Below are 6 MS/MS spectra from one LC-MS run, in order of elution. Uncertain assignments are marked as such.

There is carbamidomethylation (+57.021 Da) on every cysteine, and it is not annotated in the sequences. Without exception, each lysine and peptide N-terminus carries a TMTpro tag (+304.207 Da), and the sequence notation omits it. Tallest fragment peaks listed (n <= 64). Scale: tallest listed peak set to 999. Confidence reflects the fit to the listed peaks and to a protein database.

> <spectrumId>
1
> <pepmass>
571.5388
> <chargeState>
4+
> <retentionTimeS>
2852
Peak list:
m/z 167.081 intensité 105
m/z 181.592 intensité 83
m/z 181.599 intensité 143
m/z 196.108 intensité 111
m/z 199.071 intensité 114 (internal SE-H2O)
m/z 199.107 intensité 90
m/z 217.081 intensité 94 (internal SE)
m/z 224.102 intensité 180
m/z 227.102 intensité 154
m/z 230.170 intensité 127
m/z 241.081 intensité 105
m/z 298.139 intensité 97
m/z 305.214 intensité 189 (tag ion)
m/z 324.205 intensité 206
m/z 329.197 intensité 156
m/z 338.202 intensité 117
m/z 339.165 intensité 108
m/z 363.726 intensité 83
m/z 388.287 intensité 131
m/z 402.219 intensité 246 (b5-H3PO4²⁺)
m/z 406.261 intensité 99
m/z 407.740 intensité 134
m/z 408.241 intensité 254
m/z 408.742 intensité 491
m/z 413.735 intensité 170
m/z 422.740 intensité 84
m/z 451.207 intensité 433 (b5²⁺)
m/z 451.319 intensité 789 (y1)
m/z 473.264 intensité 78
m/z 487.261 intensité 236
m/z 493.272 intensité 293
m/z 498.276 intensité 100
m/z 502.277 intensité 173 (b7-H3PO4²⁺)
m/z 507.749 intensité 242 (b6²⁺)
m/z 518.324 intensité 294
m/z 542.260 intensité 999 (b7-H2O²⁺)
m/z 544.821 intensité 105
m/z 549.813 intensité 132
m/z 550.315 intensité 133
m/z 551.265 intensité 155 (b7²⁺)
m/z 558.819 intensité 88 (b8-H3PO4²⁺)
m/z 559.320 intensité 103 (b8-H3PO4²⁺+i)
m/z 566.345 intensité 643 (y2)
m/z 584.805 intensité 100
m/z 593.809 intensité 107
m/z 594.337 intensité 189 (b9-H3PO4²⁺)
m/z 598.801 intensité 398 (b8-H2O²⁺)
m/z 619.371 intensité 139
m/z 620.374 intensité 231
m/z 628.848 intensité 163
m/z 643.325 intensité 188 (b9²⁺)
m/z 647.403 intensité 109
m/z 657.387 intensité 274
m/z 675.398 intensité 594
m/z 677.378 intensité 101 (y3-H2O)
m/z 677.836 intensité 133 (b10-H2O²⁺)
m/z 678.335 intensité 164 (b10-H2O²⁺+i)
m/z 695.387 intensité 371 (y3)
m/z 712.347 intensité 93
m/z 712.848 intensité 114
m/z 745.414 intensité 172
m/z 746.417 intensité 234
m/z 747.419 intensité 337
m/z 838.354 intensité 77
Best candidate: RASS[Phospho]DLSIASSEEDK [likely]; alternatively RAS[Phospho]SDLSIASSEEDK [unlikely]
Localization is not certain.

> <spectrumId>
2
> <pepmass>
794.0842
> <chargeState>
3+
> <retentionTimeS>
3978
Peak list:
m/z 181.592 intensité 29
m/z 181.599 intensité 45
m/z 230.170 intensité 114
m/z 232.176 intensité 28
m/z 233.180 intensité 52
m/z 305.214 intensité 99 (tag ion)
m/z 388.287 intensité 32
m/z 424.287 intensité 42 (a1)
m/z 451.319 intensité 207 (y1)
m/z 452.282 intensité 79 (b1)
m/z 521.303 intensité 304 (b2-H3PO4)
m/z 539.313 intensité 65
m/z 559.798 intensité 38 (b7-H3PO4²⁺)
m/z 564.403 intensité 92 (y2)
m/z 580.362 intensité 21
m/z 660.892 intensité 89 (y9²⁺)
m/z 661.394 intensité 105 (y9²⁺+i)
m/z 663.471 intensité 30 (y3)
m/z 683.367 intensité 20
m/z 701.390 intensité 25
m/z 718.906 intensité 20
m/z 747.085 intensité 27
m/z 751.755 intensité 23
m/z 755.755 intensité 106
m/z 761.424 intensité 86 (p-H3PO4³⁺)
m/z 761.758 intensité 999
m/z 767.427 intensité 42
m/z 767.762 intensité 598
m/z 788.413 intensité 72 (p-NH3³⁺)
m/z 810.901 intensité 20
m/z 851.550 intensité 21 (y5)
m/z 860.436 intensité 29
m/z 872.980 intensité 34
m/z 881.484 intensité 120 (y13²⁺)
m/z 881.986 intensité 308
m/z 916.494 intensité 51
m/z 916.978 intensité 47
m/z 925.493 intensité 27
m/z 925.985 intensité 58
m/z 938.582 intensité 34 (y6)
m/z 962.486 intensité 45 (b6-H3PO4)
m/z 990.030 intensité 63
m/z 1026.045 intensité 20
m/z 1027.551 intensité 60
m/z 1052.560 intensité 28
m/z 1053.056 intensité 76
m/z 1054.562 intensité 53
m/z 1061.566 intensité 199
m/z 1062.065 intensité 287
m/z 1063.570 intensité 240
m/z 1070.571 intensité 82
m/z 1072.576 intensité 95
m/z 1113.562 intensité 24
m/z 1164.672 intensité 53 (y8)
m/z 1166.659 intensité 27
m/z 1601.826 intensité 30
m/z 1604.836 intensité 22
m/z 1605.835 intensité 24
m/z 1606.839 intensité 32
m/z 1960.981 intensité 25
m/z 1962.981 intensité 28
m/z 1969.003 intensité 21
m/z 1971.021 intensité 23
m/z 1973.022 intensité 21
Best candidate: FS[Phospho]PTQDRPESSTVLK [probable]; alternatively FSPT[Phospho]QDRPESSTVLK [unlikely]
Localization is not certain.
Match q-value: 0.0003

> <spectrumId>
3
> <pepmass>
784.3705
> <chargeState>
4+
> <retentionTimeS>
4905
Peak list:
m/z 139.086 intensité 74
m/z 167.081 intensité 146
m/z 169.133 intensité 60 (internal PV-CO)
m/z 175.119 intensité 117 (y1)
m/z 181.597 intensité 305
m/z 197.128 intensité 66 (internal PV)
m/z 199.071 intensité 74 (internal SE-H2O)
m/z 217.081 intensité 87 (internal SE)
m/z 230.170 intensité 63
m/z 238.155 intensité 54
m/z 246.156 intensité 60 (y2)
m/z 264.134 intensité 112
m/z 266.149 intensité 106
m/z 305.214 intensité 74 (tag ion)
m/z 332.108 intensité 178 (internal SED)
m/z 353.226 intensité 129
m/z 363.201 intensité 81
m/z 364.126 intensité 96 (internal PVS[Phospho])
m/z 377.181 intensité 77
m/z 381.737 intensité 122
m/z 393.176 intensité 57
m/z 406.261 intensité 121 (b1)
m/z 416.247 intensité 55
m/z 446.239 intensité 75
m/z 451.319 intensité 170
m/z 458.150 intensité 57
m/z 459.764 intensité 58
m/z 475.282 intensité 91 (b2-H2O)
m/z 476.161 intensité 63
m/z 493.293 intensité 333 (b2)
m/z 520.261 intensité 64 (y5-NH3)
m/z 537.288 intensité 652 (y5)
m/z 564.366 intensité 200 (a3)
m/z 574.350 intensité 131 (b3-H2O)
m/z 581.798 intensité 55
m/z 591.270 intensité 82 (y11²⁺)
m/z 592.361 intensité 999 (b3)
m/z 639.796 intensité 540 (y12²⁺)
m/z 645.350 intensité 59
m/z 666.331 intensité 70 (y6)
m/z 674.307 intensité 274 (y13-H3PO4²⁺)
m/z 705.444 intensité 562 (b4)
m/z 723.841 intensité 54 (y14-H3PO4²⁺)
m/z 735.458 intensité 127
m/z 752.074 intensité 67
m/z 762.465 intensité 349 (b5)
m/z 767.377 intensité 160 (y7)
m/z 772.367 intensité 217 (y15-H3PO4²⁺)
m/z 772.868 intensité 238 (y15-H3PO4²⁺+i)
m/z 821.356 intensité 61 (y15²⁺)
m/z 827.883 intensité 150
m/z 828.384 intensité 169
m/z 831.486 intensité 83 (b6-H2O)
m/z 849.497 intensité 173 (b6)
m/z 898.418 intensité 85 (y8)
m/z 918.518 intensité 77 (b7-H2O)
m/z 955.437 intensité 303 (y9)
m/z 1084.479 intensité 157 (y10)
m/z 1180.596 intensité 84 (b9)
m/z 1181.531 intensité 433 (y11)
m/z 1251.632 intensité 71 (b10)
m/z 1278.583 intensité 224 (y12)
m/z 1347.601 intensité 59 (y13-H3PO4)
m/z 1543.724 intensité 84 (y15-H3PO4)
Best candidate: TSVLGSSEDAIEPVS[Phospho]PPEGMTEPGHAR [confident]
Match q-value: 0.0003

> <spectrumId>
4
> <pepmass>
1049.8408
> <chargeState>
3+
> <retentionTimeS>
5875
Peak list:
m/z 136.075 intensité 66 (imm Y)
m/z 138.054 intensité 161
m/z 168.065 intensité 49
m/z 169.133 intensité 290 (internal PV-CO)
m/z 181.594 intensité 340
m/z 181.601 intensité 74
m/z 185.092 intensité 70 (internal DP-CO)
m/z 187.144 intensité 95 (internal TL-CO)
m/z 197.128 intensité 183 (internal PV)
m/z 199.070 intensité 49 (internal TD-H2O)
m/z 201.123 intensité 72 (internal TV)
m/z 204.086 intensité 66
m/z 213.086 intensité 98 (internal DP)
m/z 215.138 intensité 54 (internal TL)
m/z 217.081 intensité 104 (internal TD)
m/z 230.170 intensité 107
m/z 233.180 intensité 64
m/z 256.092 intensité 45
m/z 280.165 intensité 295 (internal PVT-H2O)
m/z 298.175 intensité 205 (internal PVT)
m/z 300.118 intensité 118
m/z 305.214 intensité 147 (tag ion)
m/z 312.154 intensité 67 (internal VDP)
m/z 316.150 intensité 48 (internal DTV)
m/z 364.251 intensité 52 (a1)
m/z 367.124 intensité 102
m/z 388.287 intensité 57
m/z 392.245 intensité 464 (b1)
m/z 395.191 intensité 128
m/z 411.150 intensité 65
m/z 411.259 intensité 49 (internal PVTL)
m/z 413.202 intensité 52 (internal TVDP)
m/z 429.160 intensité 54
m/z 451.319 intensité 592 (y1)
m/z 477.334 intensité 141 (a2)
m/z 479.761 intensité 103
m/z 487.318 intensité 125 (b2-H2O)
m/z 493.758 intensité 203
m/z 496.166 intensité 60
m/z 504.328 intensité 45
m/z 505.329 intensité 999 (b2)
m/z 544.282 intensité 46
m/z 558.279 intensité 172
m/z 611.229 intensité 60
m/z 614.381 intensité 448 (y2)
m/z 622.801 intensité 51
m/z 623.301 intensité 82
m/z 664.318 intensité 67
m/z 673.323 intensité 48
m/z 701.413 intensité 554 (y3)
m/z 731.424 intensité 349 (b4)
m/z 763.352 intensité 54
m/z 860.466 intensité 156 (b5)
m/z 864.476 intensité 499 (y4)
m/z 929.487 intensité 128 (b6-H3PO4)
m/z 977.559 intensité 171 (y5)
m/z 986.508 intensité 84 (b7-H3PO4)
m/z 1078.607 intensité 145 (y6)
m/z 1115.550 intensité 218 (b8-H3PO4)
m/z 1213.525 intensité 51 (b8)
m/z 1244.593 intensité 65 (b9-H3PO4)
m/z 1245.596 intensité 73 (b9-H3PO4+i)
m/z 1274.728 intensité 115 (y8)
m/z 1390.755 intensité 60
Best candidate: SLPEES[Phospho]GEETDTVDPVTLYSYK [confident]
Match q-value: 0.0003

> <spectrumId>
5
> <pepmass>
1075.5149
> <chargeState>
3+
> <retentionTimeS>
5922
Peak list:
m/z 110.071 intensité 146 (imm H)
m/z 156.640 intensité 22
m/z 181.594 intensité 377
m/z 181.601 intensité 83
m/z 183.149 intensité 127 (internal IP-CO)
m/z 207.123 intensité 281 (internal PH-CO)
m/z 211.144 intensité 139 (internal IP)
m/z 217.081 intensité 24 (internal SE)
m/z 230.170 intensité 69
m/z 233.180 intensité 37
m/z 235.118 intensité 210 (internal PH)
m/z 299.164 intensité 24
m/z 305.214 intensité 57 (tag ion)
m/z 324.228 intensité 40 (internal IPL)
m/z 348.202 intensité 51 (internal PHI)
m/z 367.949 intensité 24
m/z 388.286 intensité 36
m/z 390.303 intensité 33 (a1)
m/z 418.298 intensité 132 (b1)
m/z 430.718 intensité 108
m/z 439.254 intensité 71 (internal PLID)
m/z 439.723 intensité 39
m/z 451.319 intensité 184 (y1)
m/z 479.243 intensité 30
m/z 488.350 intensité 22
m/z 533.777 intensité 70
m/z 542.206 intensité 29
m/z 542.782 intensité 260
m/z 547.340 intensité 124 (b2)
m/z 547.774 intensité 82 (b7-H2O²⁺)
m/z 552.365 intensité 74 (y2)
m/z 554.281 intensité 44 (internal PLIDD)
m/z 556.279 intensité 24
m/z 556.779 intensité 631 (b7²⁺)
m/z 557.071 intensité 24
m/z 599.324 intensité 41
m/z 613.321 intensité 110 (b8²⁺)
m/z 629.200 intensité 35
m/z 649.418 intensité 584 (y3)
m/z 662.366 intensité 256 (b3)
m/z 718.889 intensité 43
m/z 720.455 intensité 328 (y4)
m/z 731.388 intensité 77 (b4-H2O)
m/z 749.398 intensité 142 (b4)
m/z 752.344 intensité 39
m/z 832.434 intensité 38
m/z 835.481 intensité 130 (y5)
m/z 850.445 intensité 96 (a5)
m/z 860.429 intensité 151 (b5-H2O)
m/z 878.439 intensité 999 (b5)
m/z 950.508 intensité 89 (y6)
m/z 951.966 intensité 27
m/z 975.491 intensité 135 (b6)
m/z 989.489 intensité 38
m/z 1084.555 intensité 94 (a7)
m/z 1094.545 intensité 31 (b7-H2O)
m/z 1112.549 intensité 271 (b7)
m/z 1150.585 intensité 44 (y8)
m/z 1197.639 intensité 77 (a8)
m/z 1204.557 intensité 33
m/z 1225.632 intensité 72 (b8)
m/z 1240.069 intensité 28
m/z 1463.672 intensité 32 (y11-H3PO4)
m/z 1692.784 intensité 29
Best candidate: IEDSEPHIPLIDDT[Phospho]DAEDDAPTK [confident]
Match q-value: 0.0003

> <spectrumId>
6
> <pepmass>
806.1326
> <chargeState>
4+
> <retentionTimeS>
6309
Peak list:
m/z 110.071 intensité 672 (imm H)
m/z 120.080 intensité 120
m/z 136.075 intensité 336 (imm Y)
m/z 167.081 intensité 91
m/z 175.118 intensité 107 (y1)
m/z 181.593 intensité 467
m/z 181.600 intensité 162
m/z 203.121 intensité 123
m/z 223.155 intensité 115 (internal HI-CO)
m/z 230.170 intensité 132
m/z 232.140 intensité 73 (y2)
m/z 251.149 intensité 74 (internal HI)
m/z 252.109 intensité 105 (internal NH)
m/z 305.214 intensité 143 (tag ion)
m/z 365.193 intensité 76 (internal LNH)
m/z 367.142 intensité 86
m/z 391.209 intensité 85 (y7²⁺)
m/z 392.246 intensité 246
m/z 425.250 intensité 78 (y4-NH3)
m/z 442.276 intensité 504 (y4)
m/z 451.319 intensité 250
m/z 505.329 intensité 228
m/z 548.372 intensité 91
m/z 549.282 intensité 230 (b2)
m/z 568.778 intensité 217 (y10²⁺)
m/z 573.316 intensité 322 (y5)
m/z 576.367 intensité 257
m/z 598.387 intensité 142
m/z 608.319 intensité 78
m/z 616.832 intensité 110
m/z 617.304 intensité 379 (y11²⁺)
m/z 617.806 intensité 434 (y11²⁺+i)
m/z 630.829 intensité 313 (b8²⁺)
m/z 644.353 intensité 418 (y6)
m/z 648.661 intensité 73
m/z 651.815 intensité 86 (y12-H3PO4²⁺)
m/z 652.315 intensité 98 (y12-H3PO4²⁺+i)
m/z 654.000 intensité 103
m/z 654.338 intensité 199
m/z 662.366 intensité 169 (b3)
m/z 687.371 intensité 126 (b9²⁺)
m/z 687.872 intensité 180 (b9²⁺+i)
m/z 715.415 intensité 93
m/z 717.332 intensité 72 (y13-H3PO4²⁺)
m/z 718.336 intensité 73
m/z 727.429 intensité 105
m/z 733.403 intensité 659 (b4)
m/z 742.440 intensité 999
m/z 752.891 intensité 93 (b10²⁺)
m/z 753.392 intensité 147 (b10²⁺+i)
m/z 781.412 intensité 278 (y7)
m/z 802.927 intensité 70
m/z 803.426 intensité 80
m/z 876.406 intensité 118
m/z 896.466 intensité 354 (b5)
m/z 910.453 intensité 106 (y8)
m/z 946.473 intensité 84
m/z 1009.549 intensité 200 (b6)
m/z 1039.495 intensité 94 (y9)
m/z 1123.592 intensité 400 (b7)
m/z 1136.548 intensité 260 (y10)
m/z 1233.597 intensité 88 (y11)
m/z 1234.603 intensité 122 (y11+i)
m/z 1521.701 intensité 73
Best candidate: EDLAYLNHIMVSMS[Phospho]PPEEHAMPIGR [confident]

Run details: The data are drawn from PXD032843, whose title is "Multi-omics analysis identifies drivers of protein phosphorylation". Sample: Mus musculus. Digest: trypsin. Frag. method: HCD.